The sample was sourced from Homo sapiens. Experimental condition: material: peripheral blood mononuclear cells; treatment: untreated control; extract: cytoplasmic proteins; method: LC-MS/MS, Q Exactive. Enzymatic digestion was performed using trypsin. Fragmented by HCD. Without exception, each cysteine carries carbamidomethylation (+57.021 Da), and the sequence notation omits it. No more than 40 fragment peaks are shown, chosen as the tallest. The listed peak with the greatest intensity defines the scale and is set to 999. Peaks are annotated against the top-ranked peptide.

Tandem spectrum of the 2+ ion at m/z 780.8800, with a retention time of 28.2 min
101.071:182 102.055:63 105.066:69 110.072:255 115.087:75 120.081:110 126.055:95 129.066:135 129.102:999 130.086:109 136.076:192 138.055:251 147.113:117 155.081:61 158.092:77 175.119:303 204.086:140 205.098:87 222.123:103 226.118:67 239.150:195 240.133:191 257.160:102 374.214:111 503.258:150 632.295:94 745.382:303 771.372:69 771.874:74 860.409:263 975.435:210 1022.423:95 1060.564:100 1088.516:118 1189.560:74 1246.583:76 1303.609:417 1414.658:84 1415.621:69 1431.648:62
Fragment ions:
y(1) +R	175.119
y(3) +QA	374.214
y(4) +E	503.258
y(5) +E	632.295
y(6) +L	745.382
y(7) +D	860.409
y(8) +D	975.435
y(9) +L	1088.516
y(10) +T	1189.560
y(11) +G	1246.583
y(12) +G	1303.609
b(2) +KQ	257.160
y(1)-NH3	158.092
y(13)-NH3	1414.658
b(2)-H2O	239.150
b(2)-NH3	240.133
precursor-H2O^2	771.372
precursor-NH3^2	771.874
immonium Q	101.071
immonium E	102.055
Rank 1: KQGGTLDDLEEQAR selected as M+1 (0.85)
Chemical formula: C63H106N20O26
Theoretical neutral mass: 1558.7587 Da
Intensity explained: 50%
Bond coverage: 11 of 13
From protein: Inhibitor of nuclear factor kappa-B kinase subunit beta (IKBKB, O14920)
Location: 555-568
Observed mass: 1559.745 Da (M+1 peak)
Order taken from the database: K1-Q2, Q12-A13